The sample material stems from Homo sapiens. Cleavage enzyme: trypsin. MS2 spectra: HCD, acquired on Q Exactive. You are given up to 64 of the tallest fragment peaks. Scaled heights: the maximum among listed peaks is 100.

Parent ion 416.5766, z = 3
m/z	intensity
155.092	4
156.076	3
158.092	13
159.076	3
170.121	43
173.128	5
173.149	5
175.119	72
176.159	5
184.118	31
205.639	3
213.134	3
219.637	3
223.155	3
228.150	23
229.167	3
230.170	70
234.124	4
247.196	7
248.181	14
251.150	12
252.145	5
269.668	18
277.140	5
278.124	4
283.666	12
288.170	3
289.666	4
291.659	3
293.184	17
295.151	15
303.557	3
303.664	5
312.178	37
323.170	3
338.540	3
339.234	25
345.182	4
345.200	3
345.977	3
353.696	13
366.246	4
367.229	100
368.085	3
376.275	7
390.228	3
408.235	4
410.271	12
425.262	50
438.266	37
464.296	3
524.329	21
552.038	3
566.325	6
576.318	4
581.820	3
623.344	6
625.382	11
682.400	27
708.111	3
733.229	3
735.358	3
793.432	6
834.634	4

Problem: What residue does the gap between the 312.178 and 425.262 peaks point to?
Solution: The peaks are 113.084 apart, matching leucine or isoleucine (L/I) with residue mass 113.084.

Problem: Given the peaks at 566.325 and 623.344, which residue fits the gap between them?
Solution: The gap equals 57.019 and corresponds to glycine (G), which has a residue mass of 57.021.

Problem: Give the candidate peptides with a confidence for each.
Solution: [TMT6plex]-HAQGTVLHR
Confidence in the match: very strong, 99%

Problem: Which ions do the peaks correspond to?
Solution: 367.23 = b1 | 175.12 = y1 | 230.17 = intact tag | 425.26 = y3 | 312.18 = y2 | 438.27 = b2 | 184.12 = b1^2 | 682.40 = y6 | 339.23 = a1 | 524.33 = y4 | 295.15 = y2-17 | 158.09 = y1-17 | 353.70 = b5-18^2 | 283.67 = b3^2 | 410.27 = a2 | 251.15 = internal-LH | 625.38 = y5 | 793.43 = y7-17 | 566.33 = b3 | 623.34 = b4 | 303.66 = b4-17^2 | 408.24 = y3-17 | 159.08 = internal-GT | 219.64 = b2^2 | 223.16 = internal-LH-28 | 213.13 = y3^2

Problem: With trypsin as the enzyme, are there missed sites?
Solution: Zero.

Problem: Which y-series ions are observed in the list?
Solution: y1, y2, y3, y4, y5 and y6.